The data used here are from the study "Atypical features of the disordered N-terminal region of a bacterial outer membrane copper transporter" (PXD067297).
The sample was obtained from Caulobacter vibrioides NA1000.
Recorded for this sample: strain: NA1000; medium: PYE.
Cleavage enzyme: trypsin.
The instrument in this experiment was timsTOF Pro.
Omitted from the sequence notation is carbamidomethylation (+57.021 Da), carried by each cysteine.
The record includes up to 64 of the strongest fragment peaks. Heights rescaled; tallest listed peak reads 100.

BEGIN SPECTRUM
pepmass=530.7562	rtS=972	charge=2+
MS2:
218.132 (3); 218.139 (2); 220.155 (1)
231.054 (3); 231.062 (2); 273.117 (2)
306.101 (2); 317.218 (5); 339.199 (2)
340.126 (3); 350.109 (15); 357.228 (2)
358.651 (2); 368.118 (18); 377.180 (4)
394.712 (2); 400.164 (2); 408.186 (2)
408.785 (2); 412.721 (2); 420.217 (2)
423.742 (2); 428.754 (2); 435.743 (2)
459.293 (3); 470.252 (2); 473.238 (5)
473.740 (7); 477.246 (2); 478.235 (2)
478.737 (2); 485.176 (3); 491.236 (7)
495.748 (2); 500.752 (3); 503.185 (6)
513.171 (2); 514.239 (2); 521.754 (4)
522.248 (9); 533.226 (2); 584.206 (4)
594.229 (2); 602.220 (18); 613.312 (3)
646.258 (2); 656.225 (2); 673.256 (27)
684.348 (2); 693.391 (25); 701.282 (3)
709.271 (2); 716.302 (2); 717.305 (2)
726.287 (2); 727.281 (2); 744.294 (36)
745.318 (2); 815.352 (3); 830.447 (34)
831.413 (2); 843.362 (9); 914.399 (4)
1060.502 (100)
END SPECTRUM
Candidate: DDHYAAAVAK, 0.99
PTMs: none
Elemental formula: C46H69N13O16
Precursor mass error: -0.6 ppm
Backbone bonds with an ion: 8 of 9
Neutral mass: 1059.498 Da
Cleavage: one end was not made by the enzyme
Order not fixed by the main ion series: Y4-A5
Peak annotations: 317.22 is y3, 459.29 is y5, 693.39 is y7, 830.45 is y8, 473.24 is y9^2, 231.06 is b2, 368.12 is b3, 602.22 is b5, 673.26 is b6, 744.29 is b7, 843.36 is b8, 914.40 is b9, 350.11 is b3-H2O, 513.17 is b4-H2O, 584.21 is b5-H2O, 726.29 is b7-H2O, 340.13 is a3, 716.30 is a7, 521.75 is parent-H2O^2, 522.25 is parent-NH3^2, 1060.50 is parent, 377.18 is internal YAAA